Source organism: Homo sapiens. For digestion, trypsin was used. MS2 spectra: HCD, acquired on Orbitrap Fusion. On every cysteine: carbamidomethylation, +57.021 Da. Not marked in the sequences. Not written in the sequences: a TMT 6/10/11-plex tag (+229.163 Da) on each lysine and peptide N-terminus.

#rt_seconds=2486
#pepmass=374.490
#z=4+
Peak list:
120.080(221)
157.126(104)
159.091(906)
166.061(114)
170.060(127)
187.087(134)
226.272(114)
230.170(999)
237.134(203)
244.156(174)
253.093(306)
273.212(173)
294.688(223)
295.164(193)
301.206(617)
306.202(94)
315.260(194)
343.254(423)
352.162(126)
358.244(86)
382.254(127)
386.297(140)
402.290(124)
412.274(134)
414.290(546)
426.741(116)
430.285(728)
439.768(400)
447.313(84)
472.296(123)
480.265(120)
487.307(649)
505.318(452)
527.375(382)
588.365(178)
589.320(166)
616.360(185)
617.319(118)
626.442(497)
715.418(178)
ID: ALLVHDLQK
Certainty: very strong
Close rivals: -
Modified residues: only the fixed ones
Matched intensity: 47%
Bond coverage: 6 of 8
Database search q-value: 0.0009
Order taken from the database: L7-K9
Marked peaks: 230.170 = whole tag, 487.307 = y2-NH3, 301.206 = b1, 414.290 = b2, 626.442 = b4, 439.768 = b6^2, 527.375 = b3, 715.418 = y4-NH3, 244.156 = y2-NH3^2, 273.212 = a1, 386.297 = a2, 382.254 = b5^2, 352.162 = internal VHD, 426.741 = y5-NH3^2